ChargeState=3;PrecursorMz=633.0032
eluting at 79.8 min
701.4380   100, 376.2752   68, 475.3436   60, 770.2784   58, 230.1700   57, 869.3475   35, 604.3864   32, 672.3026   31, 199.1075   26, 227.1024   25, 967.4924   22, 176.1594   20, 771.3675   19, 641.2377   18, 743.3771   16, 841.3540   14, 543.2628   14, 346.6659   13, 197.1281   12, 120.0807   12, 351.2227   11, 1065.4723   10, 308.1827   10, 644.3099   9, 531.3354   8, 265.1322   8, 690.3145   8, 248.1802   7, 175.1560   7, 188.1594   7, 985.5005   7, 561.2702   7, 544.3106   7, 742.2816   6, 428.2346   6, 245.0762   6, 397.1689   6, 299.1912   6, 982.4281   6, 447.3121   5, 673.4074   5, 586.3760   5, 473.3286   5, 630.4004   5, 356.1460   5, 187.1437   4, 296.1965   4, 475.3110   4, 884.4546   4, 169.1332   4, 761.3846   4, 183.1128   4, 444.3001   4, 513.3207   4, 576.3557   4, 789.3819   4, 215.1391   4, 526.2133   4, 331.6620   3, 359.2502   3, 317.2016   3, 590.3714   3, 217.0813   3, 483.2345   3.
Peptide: (tmt)-S(ph)EDEVLTIPEVK(tmt) (confidence 0.99)
PTMs: a TMT 6/10/11-plex tag on the N-terminus, phosphorylation on S1 and a TMT 6/10/11-plex tag on K12 | Matched intensity: 73% | Bond coverage: 10 of 11 | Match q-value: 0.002 | Species: Homo sapiens | Measured neutral mass: 1895.988 Da | Peptide ends: one end was not made by the enzyme
Matched peaks:
* 187.1437 = internal-LT-28
* 197.1281 = internal-LT-18
* 199.1075 = internal-PE-28
* 215.1391 = internal-LT
* 217.0813 = internal-ED-28
* 227.1024 = internal-PE
* 230.1700 = whole tag
* 245.0762 = internal-ED
* 351.2227 = y4(2+)
* 359.2502 = y1-17
* 376.2752 = y1
* 397.1689 = b1
* 428.2346 = b2-98
* 475.3436 = y2
* 526.2133 = b2
* 543.2628 = b3-98
* 586.3760 = y3-18
* 604.3864 = y3
* 641.2377 = b3
* 672.3026 = b4-98
* 701.4380 = y4
* 742.2816 = a4
* 770.2784 = b4
* 771.3675 = b5-98
* 841.3540 = a5
* 869.3475 = b5
* 884.4546 = b6-98
* 982.4281 = b6
* 985.5005 = b7-98
* 1065.4723 = b7-18

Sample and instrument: Species of origin: Homo sapiens. Experimental condition: strain: KKU-213; material: biliary tract cancer cells; extract: IMAC phosphopeptide enrichment. The protein sample was treated with trypsin for digestion. Acquisition was done on Q Exactive.